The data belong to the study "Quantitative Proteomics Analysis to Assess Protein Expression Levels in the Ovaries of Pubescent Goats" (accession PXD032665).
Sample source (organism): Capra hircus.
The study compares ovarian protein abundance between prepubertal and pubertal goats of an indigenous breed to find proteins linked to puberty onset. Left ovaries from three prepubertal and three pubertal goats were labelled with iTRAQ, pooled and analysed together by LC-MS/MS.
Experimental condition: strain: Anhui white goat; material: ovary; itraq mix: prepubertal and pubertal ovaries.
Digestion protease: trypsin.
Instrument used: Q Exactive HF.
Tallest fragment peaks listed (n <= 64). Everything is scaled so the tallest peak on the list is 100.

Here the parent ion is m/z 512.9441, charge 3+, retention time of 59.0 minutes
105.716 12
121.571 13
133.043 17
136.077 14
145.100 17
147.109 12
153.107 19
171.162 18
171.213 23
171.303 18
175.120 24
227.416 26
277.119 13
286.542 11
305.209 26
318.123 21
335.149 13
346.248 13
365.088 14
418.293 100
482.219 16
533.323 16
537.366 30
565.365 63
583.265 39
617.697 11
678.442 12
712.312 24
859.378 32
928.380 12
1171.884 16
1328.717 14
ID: [iTRAQ8plex]-LFIFETFC[Carbamidomethyl]R - almost certain, 99%
Modified residues: an iTRAQ 8-plex tag on the N-terminus and carbamidomethylation on C8
Formula: C66[13C]7H109N16[15N]O17S
Calculated mass: 1535.8113 Da
Precursor error: -0.6 ppm
Cleavages seen: 8 of 8
Taxon: Capra hircus
Neutral mass: 1535.810 Da
Order not shown by the fragments: none
Annotation: y1 +R at 175.120; y2 +C[Carbamidomethyl] at 335.149; y3 +F at 482.219; y4 +T at 583.265; y5 +E at 712.312; y6 +F at 859.378; b1 +[iTRAQ8plex]-L at 418.293; b2 +F at 565.365; b3 +I at 678.442; y2-NH3 at 318.123; a2 at 537.366; internal FE at 277.119; Imm-C(cam) at 133.043